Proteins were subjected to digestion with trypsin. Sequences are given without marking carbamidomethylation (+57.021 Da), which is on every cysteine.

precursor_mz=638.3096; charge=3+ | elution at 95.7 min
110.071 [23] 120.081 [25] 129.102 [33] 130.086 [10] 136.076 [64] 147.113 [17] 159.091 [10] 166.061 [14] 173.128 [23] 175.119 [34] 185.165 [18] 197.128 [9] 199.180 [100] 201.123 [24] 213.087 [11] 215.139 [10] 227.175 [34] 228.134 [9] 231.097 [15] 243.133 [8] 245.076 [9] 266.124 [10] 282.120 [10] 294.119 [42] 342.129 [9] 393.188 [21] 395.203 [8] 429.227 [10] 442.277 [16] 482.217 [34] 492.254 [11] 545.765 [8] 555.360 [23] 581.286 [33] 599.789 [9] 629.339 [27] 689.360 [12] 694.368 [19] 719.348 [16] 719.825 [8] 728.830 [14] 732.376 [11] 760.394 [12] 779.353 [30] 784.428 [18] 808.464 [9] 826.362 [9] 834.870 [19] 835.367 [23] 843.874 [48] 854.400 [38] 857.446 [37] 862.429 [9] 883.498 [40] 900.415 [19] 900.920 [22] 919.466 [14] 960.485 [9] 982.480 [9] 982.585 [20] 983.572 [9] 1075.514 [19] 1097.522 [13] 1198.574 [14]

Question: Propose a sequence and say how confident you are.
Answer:
#1 LLETEETN(deam)KCIVFCR (confidence 0.99)

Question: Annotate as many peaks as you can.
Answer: {"imm(F)": 120.081, "y1": 175.119, "a2": 199.180, "internal ET-H2O": 213.087, "internal LE-CO": 215.139, "b2": 227.175, "internal ET": 231.097, "internal LE": 243.133, "y3": 482.217, "y4": 581.286, "y9++": 599.789, "y5": 694.368, "y11-H2O++": 719.825, "y11++": 728.830, "y12++": 779.353, "y13-H2O++": 834.870, "y13-NH3++": 835.367, "y13++": 843.874, "y6": 854.400, "y14++": 900.415, "y14++ isotope": 900.920, "y8": 1097.522, "y9": 1198.574}

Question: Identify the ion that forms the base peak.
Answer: The ion at m/z 199.180 is a2, corresponding to the first 2 residues (LL), charge 1+, minus CO.

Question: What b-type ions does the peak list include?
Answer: b2.

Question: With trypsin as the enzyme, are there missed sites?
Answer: Count: 1. Location: after K9.

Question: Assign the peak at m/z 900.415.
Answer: m/z 900.415 is assigned as y14++, that is, the last 14 residues (LETEETNKCIVFCR), charge 2+.